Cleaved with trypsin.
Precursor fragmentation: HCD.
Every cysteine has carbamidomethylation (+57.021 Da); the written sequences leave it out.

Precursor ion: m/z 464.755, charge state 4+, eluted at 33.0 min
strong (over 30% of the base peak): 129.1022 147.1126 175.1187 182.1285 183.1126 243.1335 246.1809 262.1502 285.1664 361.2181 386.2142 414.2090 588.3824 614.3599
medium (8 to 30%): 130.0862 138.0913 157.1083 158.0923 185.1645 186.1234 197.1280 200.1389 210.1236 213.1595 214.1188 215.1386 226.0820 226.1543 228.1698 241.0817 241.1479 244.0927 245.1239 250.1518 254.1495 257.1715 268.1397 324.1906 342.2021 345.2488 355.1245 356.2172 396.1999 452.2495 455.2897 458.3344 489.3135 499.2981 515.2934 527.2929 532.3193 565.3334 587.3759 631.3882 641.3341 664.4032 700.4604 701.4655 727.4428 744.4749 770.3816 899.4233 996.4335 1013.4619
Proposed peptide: RQEINEENVIVK(+43.01)VSR
ID confidence: 90%
Mods: carbamylation on K12; Formula: C77H134N26O27; Calculated mass: 1854.9912 Da; Bond coverage: 13 of 14; Precursor neutral mass: 1854.991 Da; Residues the ladder does not order: R1-Q2
Assigned peaks:
mz,ion
175.1187,y1 +R
262.1502,y2 +S
361.2181,y3 +V
532.3193,y4 +K(+43.01)
631.3882,y5 +V
744.4749,y6 +I
285.1664,b2 +RQ
414.2090,b3 +E
527.2929,b4 +I
641.3341,b5 +N
770.3816,b6 +E
899.4233,b7 +E
1013.4619,b8 +N
157.1083,y1-H2O
158.0923,y1-NH3
245.1239,y2-NH3
515.2934,y4-NH3
614.3599,y5-NH3
727.4428,y6-NH3
268.1397,b2-NH3
396.1999,b3-H2O
996.4335,b8-NH3
257.1715,a2
386.2142,a3
499.2981,a4
185.1645,VI-CO internal
186.1234,NV-CO internal
213.1595,VI internal
214.1188,NV internal
215.1386,EI-CO internal
226.0820,NE-H2O internal
243.1335,EI internal
244.0927,NE internal